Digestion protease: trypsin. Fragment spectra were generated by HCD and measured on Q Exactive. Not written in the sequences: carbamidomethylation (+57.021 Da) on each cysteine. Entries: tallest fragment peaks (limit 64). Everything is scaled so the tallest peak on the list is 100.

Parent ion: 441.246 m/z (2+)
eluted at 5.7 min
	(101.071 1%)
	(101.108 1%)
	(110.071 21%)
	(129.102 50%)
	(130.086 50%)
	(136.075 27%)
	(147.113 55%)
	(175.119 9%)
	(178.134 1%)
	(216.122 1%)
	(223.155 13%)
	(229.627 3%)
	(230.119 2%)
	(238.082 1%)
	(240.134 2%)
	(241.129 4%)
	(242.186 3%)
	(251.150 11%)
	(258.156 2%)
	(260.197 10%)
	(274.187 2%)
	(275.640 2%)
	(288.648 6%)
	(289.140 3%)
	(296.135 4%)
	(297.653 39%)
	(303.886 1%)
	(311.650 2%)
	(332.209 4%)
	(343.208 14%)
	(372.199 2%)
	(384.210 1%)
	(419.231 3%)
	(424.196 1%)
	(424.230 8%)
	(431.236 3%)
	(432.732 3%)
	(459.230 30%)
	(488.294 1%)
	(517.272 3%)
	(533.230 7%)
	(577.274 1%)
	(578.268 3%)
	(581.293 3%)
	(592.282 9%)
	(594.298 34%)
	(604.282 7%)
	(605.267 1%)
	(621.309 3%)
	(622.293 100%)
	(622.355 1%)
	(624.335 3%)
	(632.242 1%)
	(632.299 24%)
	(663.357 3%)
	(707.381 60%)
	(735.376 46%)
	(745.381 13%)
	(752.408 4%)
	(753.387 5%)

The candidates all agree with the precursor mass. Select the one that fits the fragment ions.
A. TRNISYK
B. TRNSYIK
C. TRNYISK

Answer: B (TRNSYIK). The b and y ion matches total 5 for A, 10 for B and 5 for C.

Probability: 0.98
Labelled peaks:
ion	m/z
imm. K	101.11
y1-H2O	129.10
y1-NH3	130.09
imm. Y	136.08
y1	147.11
b4++	230.12
b2-NH3	241.13
y2-H2O	242.19
b2	258.16
y2	260.20
b5++	311.65
b3	372.20
a4	431.24
precursor-NH3++	432.73
b4	459.23
a5	594.30
b5-H2O	604.28
b5-NH3	605.27
b5	622.29
y5	624.34
a6	707.38
b6	735.38